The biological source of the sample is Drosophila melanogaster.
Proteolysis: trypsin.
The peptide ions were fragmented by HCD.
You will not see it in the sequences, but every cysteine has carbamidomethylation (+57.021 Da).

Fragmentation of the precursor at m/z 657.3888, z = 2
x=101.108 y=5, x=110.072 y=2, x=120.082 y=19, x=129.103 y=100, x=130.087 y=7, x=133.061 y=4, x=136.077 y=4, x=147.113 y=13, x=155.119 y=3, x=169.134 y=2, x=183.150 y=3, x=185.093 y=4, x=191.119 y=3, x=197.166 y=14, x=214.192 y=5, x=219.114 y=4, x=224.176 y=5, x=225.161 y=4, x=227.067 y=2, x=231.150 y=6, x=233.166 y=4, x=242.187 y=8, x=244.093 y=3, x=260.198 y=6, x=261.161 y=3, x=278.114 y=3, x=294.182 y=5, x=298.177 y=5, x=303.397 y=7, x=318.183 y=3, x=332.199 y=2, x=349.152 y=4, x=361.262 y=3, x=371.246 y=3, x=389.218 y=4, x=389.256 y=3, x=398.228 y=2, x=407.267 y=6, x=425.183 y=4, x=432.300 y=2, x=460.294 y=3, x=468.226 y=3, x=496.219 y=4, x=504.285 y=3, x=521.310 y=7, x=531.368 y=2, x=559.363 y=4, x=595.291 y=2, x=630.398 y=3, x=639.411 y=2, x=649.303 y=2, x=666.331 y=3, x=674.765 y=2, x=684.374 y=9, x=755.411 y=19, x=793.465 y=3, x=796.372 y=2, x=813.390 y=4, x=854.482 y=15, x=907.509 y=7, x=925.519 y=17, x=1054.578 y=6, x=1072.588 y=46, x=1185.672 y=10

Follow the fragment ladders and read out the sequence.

Precursor: m/z 657.3888; charge: 2+; neutral mass: 1312.763 Da.

y series (read from the C-terminus; start 19.018, water plus a proton):
y1 147.113: +128.095 = K
y2 260.198: +113.085 = L/I
y3 407.267: +147.069 = F
y4 521.310: +114.043 = N
y5 684.374: +163.064 = Y
y6 755.411: +71.037 = A
y7 854.482: +99.071 = V
y8 925.519: +71.037 = A
y9 1072.588: +147.069 = F
y10 1185.672: +113.084 = L/I
From the last y ion up to MH+: 128.10 = K

Reading the b ions from the N-terminus, with a proton (1.007) as the start:
b2 242.187: +241.180 = perhaps K + L/I (order unknown)
b3 389.256: +147.069 = F
b4 460.294: +71.038 = A
b5 559.363: +99.069 = V
b6 630.398: +71.035 = A
b7 793.465: +163.067 = Y
b8 907.509: +114.044 = N
b9 1054.578: +147.069 = F
Final b -> MH+ less water: 241.18 = perhaps K + L/I (order unknown)

The match is KIFAVAYNFIK (calculated mass 1312.754 Da). The steps do not tell L from I, so the letters chosen there are not shown by the ladders.

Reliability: almost certain, 99%
Matched peaks: a1 at 101.11, Imm-F at 120.08, y1-H2O at 129.10, y1-NH3 at 130.09, Imm-Y at 136.08, y1 at 147.11, internal FA-CO at 191.12, a2 at 214.19, internal FA at 219.11, b2-H2O at 224.18, b2-NH3 at 225.16, internal IF-CO at 233.17, b2 at 242.19, y2 at 260.20, internal IF at 261.16, internal YN at 278.11, internal FAV at 318.18, internal IFA at 332.20, internal AYN at 349.15, a3 at 361.26, b3-H2O at 371.25, internal FAVA at 389.22, b3 at 389.26, y3 at 407.27, internal YNF at 425.18, a4 at 432.30, b4 at 460.29, internal AYNF at 496.22, y4-NH3 at 504.29, y4 at 521.31, a5 at 531.37, b5 at 559.36, b6 at 630.40, y5 at 684.37, y6 at 755.41, b7 at 793.47, y7 at 854.48, b8 at 907.51, y8 at 925.52, b9 at 1054.58, y9 at 1072.59, y10 at 1185.67